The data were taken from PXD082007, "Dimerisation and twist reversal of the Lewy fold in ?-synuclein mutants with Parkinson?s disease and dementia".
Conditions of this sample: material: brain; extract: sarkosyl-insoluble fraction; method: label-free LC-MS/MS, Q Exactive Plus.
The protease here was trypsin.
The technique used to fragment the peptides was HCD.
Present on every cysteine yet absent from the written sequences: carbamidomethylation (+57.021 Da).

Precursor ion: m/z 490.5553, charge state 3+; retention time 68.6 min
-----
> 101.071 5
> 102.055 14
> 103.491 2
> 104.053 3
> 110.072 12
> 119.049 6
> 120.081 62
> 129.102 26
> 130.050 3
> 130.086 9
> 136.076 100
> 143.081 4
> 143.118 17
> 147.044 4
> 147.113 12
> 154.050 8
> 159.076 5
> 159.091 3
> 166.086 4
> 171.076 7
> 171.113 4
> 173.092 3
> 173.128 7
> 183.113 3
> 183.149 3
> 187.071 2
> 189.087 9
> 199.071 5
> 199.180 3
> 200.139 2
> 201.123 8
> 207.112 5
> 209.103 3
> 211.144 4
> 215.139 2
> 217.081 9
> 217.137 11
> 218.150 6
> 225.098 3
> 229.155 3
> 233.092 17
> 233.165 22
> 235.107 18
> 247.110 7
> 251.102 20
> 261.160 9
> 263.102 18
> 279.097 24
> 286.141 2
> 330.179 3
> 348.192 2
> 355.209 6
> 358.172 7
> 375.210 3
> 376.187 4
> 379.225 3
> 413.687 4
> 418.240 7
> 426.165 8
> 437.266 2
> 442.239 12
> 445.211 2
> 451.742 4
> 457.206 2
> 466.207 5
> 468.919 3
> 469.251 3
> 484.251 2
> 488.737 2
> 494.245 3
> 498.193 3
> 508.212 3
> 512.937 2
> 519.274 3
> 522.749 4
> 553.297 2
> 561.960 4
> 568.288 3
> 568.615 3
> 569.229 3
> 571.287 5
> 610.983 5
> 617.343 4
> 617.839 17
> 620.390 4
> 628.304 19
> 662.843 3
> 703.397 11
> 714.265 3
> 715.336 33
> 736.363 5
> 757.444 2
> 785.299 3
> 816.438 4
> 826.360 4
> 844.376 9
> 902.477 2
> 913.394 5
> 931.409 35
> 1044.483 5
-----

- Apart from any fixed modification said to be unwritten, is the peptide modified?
  None.

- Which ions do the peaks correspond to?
  147.113 -> y1; 218.150 -> y2; 355.209 -> y3; 442.239 -> y4; 571.287 -> y5; 286.141 -> y5²⁺; 628.304 -> y6; 715.336 -> y7; 358.172 -> y7²⁺; 844.376 -> y8; 931.409 -> y9; 466.207 -> y9²⁺; 1044.483 -> y10; 522.749 -> y10²⁺; 279.097 -> b2; 426.165 -> b3; 129.102 -> y1-H2O; 130.086 -> y1-NH3; 200.139 -> y2-H2O; 201.123 -> y2-NH3; 826.360 -> y8-H2O; 413.687 -> y8-H2O²⁺; 913.394 -> y9-H2O; 457.206 -> y9-H2O²⁺; 251.102 -> a2; 159.076 -> int(GE-CO); 187.071 -> int(GE); 189.087 -> int(SE-CO); 199.071 -> int(SE-H2O); 209.103 -> int(HA); 217.081 -> int(SE); 225.098 -> int(SH); 233.165 -> int(FL-CO); 235.107 -> int(DF-CO); 261.160 -> int(FL); 263.102 -> int(DF); 330.179 -> int(FLS-H2O); 348.192 -> int(FLS); 376.187 -> int(DFL); 102.055 -> E immonium; 110.072 -> H immonium; 120.081 -> F immonium; 136.076 -> Y immonium

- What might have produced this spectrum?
  YDFLSESGESHAK (confidence 99%)